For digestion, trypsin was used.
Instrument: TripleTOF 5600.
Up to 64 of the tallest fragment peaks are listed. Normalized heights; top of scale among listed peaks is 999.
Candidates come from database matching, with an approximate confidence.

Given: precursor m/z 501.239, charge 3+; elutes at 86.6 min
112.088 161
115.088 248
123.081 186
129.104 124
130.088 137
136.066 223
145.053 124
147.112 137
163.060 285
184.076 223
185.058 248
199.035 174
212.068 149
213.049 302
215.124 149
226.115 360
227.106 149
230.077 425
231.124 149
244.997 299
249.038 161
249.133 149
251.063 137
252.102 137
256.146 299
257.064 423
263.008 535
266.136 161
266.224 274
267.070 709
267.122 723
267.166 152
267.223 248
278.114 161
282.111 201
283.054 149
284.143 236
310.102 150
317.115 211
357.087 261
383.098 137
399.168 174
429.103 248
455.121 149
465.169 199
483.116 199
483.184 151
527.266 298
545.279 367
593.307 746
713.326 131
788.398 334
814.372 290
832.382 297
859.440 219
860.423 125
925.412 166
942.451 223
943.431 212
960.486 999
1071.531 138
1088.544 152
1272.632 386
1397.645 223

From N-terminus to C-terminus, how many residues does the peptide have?
A total of 13 residues.

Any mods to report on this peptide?
No, none to report.

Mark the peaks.
129.104	y1-H2O
130.088	y1-NH3
147.112	y1
212.068	b2-H2O
213.049	b2-NH3
230.077	b2
399.168	int(PWD)
527.266	y4-H2O
545.279	y4
593.307	y10(2+)
788.398	y6
859.440	y7
960.486	y8
1071.531	y9-NH3
1088.544	y9
1272.632	y11

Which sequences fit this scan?
NDSPQTASRPWDK
Posterior probability: 99%

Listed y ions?
y1, y4, y6, y7, y8, y9, y10 and y11.